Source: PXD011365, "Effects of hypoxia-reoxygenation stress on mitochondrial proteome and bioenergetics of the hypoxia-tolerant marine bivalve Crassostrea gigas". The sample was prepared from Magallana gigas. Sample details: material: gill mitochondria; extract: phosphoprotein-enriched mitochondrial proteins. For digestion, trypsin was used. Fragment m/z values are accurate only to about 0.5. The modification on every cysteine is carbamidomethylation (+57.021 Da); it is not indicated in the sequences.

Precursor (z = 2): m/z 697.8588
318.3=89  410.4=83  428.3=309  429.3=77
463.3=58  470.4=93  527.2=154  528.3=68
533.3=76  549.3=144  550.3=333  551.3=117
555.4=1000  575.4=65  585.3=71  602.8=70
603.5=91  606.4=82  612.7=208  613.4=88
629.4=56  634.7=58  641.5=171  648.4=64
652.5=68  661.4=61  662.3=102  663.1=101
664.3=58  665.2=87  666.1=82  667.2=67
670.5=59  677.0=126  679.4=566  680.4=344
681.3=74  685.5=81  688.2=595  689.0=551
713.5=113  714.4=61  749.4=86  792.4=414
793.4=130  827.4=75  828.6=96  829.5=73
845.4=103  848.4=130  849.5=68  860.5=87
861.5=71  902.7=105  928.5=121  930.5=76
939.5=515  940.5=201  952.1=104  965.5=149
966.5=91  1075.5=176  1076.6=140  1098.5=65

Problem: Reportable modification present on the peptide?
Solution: None to report.

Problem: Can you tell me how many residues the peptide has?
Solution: Residue count: 12.

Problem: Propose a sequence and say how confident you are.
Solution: LGDGLFLESCRK
Confidence in the match: 99%
Other possibilities: none found

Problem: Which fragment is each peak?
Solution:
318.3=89 [?]  410.4=83 [?]  428.3=309 [a5]  429.3=77 [?]
463.3=58 [y3]  470.4=93 [y7++]  527.2=154 [?]  528.3=68 [?]
533.3=76 [y4-NH3]  549.3=144 [?]  550.3=333 [y4]  551.3=117 [y4 13C]
555.4=1000 [y9++]  575.4=65 [a6]  585.3=71 [b6-H2O]  602.8=70 [?]
603.5=91 [?]  606.4=82 [?]  612.7=208 [?]  613.4=88 [?]
629.4=56 [?]  634.7=58 [?]  641.5=171 [y11++]  648.4=64 [?]
652.5=68 [?]  661.4=61 [y5-H2O]  662.3=102 [y5-NH3]  663.1=101 [?]
664.3=58 [?]  665.2=87 [?]  666.1=82 [?]  667.2=67 [?]
670.5=59 [?]  677.0=126 [?]  679.4=566 [y5]  680.4=344 [?]
681.3=74 [?]  685.5=81 [?]  688.2=595 [?]  689.0=551 [?]
713.5=113 [?]  714.4=61 [?]  749.4=86 [?]  792.4=414 [y6]
793.4=130 [y6 13C]  827.4=75 [b8-H2O]  828.6=96 [?]  829.5=73 [?]
845.4=103 [b8]  848.4=130 [?]  849.5=68 [?]  860.5=87 [?]
861.5=71 [?]  902.7=105 [?]  928.5=121 [?]  930.5=76 [?]
939.5=515 [y7]  940.5=201 [y7 13C]  952.1=104 [?]  965.5=149 [?]
966.5=91 [?]  1075.5=176 [?]  1076.6=140 [?]  1098.5=65 [?]

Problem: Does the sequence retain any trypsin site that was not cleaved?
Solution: Number missed: 1, directly after R11.